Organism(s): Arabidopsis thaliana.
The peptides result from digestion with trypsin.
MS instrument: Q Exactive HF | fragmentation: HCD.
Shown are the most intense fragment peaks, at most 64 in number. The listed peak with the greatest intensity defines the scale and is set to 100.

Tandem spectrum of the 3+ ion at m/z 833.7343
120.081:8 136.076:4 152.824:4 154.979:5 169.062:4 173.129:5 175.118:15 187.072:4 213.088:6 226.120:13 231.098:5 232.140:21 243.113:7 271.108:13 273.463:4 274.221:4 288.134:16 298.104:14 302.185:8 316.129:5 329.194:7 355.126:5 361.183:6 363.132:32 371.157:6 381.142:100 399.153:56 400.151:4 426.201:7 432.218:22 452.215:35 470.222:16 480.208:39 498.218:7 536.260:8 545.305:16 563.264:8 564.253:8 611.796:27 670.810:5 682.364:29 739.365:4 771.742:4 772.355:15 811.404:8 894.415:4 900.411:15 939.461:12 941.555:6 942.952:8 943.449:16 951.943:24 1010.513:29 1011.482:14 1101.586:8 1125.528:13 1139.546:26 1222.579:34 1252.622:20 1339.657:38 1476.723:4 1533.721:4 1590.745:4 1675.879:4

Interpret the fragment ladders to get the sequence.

The neutral mass calculated from the precursor m/z 833.7343 and charge 3+ is 2498.181 Da.

Series: y; read from: C-terminus; start: water plus a proton (19.018):
y1 175.118: +156.100 = R
y2 232.140: +57.022 = G
y3 361.183: +129.043 = E
y4 432.218: +71.035 = A
y5 545.305: +113.087 = L/I
y6 682.364: +137.059 = H
y7 811.404: +129.040 = E
y8 939.461: +128.057 = Q
y9 1010.513: +71.052 = A
y10 1139.546: +129.033 = E
y11 1252.622: +113.076 = L/I
y12 1339.657: +87.035 = S
y13 1476.723: +137.066 = H
The gap from the last y ion to the whole peptide (MH+) is 1022.47, which corresponds to a stretch of undetermined residues

In the b series, reading runs from the N-terminus and begins at a proton (1.007):
b 169.062: +168.055 = a stretch of undetermined residues
b 298.104: +129.042 = E
b 399.153: +101.049 = T
b 498.218: +99.065 = V

Across the two ladders, b 498.218 to the complement of y 1476.723: 525.25 = a stretch of undetermined residues

Result: <168.055>ETV<525.25>HSLEAQEHLAEGR, incomplete where a mass is shown. Any L could be I.

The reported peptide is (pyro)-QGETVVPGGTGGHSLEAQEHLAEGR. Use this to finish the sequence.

- (pyro)-QG: calculated 168.053, observed 168.055
- VPGGTGG: calculated 525.255, observed 525.25
The peptide's calculated mass is 2498.179 Da.

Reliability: 0.99
Assigned peaks: 169.062 = b2, 175.118 = y1, 187.072 = internal GE, 213.088 = internal ET-H2O, 231.098 = internal ET, 232.140 = y2, 298.104 = b3, 361.183 = y3, 371.157 = a4, 381.142 = b4-H2O, 399.153 = b4, 432.218 = y4, 470.222 = a5, 480.208 = b5-H2O, 498.218 = b5, 545.305 = y5, 682.364 = y6, 772.355 = b17-NH3^2, 811.404 = y7, 894.415 = y18-H2O^2, 900.411 = b19-H2O^2, 939.461 = y8, 942.952 = y19-H2O^2, 943.449 = y19-NH3^2, 951.943 = y19^2, 1010.513 = y9, 1125.528 = b23-H2O^2, 1139.546 = y10, 1252.622 = y11, 1339.657 = y12, 1476.723 = y13, 1533.721 = y14, 1590.745 = y15